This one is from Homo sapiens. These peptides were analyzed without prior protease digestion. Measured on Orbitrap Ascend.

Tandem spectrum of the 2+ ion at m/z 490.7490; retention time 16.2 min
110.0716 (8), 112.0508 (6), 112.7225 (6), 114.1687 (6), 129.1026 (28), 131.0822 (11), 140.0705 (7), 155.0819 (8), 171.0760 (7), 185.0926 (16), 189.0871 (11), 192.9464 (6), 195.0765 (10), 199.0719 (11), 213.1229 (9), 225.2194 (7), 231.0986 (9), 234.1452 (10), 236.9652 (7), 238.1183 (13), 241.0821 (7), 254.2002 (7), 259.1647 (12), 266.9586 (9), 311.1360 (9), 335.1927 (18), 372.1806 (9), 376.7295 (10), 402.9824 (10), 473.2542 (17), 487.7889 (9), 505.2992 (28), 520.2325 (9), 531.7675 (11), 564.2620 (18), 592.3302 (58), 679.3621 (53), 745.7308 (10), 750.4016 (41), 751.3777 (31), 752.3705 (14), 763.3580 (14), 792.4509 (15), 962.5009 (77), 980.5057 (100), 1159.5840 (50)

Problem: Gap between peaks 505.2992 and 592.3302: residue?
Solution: Observed difference: 87.0310. Matching residue: serine (S). Residue mass: 87.0320.

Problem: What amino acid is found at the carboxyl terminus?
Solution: K, lysine.

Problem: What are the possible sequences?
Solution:
  ETASSGLTSK: confident, 99%

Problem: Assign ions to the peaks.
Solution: 234.15 = y2 +SK, 335.19 = y3 +T, 505.30 = y5 +GL, 592.33 = y6 +S, 679.36 = y7 +S, 750.40 = y8 +A, 231.10 = b2 +ET, 129.10 = y1-H2O

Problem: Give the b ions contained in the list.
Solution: b2.

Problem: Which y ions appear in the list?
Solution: y2, y3, y5, y6, y7 and y8.

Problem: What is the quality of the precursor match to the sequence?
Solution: The computed m/z is 490.7484; the error is therefore +1.3 ppm.

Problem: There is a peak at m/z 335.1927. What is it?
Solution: m/z 335.1927 is identified as y3, representing the last 3 residues (TSK), charge 1+.